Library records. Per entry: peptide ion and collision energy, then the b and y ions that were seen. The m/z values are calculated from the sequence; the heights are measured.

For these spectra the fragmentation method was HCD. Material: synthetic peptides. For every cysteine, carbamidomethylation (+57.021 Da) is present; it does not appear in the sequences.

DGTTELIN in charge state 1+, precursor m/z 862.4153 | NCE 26
133.06; 6 = y1 | 246.14; 7 = y2 | 274.10; 6 = b3 | 359.23; 7 = y3 | 375.15; 4 = b4 | 504.19; 57 = b5 | 617.28; 100 = b6 | 730.36; 30 = b7

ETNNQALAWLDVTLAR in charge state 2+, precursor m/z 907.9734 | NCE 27
175.12; 6 = y1 | 231.10; 2 = b2 | 246.16; 9 = y2 | 345.14; 2 = b3 | 359.24; 7 = y3 | 459.18; 7 = b4 | 460.29; 19 = y4 | 559.36; 13 = y5 |
587.24; 12 = b5 | 658.28; 12 = b6 | 674.38; 31 = y6 | 771.36; 8 = b7 | 787.47; 44 = y7 | 792.93; 1 = y14^2 | 842.40; 7 = b8 | 973.55; 82 = y8 |
1028.48; 4 = b9 | 1044.58; 100 = y9 | 1141.56; 2 = b10 | 1157.67; 64 = y10 | 1228.70; 55 = y11 | 1356.76; 11 = y12 | 1470.81; 5 = y13 | 1584.85; 4 = y14

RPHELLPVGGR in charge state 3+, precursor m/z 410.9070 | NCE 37
175.12; 14 = y1 | 196.11; 7 = b3^2 | 232.14; 2 = y2 | 243.15; 14 = y5^2 | 254.16; 22 = b2 | 260.63; 37 = b4^2 | 289.16; 34 = y3 | 317.18; 9 = b5^2 |
388.23; 37 = y4 | 391.22; 25 = b3 | 485.28; 100 = y5 | 520.26; 71 = b4 | 598.37; 7 = y6 | 633.35; 33 = b5 | 711.45; 3 = y7 | 746.43; 7 = b6 |
840.49; 1 = y8

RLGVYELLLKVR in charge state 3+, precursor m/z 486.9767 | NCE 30
175.12; 10 = y1 | 258.19; 15 = y4^2 | 274.19; 13 = y2 | 295.18; 3 = b5^2 | 314.73; 19 = y5^2 | 327.21; 3 = b3 | 359.70; 10 = b6^2 | 371.27; 24 = y6^2 |
402.28; 49 = y3 | 416.24; 6 = b7^2 | 426.28; 34 = b4 | 435.79; 3 = y7^2 | 472.78; 3 = b8^2 | 515.37; 100 = y4 | 517.32; 1 = y8^2 | 589.35; 36 = b5 |
628.45; 63 = y5 | 718.39; 97 = b6 | 741.53; 22 = y6 | 831.47; 54 = b7 | 870.58; 6 = y7 | 944.56; 19 = b8 | 1057.64; 3 = b9